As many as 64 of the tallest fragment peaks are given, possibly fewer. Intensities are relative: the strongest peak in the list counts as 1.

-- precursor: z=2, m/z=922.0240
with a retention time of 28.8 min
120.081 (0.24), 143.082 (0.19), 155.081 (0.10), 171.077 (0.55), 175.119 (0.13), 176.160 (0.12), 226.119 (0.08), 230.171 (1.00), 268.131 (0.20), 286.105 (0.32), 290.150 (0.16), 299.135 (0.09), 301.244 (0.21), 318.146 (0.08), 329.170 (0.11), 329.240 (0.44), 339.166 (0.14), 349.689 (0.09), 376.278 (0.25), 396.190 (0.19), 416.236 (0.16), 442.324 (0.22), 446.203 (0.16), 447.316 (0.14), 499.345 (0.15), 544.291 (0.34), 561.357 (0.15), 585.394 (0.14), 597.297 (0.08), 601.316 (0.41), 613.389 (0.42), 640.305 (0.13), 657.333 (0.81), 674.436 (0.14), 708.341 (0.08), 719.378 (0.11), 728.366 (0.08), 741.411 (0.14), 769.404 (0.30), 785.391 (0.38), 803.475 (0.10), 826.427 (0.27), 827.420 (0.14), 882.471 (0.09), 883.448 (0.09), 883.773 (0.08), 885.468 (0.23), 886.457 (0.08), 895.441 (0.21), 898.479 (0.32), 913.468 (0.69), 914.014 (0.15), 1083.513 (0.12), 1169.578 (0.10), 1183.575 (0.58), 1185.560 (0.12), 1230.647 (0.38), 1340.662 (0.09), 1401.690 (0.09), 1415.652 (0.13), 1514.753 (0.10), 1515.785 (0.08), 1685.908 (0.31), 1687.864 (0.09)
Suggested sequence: [TMT6plex]-VLGNPSNEELNAK[TMT6plex]
Confidence: secure
Mods: a TMT 6/10/11-plex tag on the N-terminus and a TMT 6/10/11-plex tag on K13
Monoisotopic mass: 1842.0253 Da
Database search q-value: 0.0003
From protein: Myosin light chain 1/3, skeletal muscle isoform (MYL1, P05976)
Residues: 94-106
Neutral mass: 1842.033 Da
Assigned peaks:
120.081 (0.24) (unknown), 143.082 (0.19) (unknown), 155.081 (0.10) (unknown), 171.077 (0.55) (unknown), 175.119 (0.13) (unknown), 176.160 (0.12) (unknown), 226.119 (0.08) (unknown), 230.171 (1.00) (intact tag), 268.131 (0.20) (unknown), 286.105 (0.32) (unknown), 290.150 (0.16) (unknown), 299.135 (0.09) (int NPS), 301.244 (0.21) (a1), 318.146 (0.08) (unknown), 329.170 (0.11) (unknown), 329.240 (0.44) (b1), 339.166 (0.14) (unknown), 349.689 (0.09) (unknown), 376.278 (0.25) (y1), 396.190 (0.19) (unknown), 416.236 (0.16) (unknown), 442.324 (0.22) (b2), 446.203 (0.16) (unknown), 447.316 (0.14) (y2), 499.345 (0.15) (b3), 544.291 (0.34) (unknown), 561.357 (0.15) (y3), 585.394 (0.14) (a4), 597.297 (0.08) (unknown), 601.316 (0.41) (unknown), 613.389 (0.42) (b4), 640.305 (0.13) (unknown), 657.333 (0.81) (unknown), 674.436 (0.14) (y4), 708.341 (0.08) (unknown), 719.378 (0.11) (unknown), 728.366 (0.08) (unknown), 741.411 (0.14) (unknown), 769.404 (0.30) (unknown), 785.391 (0.38) (unknown), 803.475 (0.10) (y5), 826.427 (0.27) (unknown), 827.420 (0.14) (unknown), 882.471 (0.09) (unknown), 883.448 (0.09) (unknown), 883.773 (0.08) (unknown), 885.468 (0.23) (unknown), 886.457 (0.08) (unknown), 895.441 (0.21) (unknown), 898.479 (0.32) (unknown), 913.468 (0.69) (unknown), 914.014 (0.15) (unknown), 1083.513 (0.12) (unknown), 1169.578 (0.10) (b9), 1183.575 (0.58) (unknown), 1185.560 (0.12) (unknown), 1230.647 (0.38) (y9), 1340.662 (0.09) (unknown), 1401.690 (0.09) (y11), 1415.652 (0.13) (unknown), 1514.753 (0.10) (unknown), 1515.785 (0.08) (unknown), 1685.908 (0.31) (unknown), 1687.864 (0.09) (unknown)

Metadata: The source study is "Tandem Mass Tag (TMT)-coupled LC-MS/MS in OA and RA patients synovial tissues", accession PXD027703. Origin (species): Homo sapiens. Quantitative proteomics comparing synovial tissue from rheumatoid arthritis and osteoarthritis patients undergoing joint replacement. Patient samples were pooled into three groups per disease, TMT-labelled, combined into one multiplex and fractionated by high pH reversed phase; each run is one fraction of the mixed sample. Recorded for this sample: run type: fraction series; material: synovial tissue; mixed groups: rheumatoid arthritis pools and osteoarthritis pools; extract: high pH reversed-phase peptide fraction. The peptides result from digestion with trypsin. The instrument was Q Exactive, and the fragmentation method was HCD.